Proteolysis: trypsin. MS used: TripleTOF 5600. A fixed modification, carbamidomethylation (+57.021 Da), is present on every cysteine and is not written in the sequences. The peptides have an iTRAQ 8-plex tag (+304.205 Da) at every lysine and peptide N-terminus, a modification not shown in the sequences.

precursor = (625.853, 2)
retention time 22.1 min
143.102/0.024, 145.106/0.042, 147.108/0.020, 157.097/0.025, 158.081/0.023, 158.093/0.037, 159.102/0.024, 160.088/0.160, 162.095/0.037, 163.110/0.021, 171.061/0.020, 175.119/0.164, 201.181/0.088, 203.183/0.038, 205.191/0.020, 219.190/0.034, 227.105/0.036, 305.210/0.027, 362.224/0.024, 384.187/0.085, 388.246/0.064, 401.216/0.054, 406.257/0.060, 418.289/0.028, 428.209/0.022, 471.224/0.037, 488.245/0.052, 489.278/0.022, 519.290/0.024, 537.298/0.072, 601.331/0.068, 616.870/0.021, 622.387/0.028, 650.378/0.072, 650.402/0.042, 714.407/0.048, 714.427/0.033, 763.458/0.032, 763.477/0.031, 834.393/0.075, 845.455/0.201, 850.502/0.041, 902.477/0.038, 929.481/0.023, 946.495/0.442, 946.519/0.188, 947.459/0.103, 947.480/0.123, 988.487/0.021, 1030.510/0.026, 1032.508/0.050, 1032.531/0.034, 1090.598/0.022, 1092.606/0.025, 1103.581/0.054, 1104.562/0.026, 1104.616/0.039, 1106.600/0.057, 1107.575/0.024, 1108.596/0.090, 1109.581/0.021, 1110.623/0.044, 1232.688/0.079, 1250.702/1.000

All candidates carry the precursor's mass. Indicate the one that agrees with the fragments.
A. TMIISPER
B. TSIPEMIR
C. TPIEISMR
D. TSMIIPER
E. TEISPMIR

(A)

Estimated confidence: 99%
Annotated peaks: {"175.119": "y1", "401.216": "y3", "488.245": "y4", "601.331": "y5", "714.407": "y6", "845.455": "y7", "406.257": "b1", "537.298": "b2", "650.378": "b3", "763.477": "b4", "850.502": "b5", "158.093": "y1-NH3", "384.187": "y3-NH3", "471.224": "y4-NH3", "519.290": "b2-H2O", "622.387": "a3", "1250.702": "p", "305.210": "whole tag"}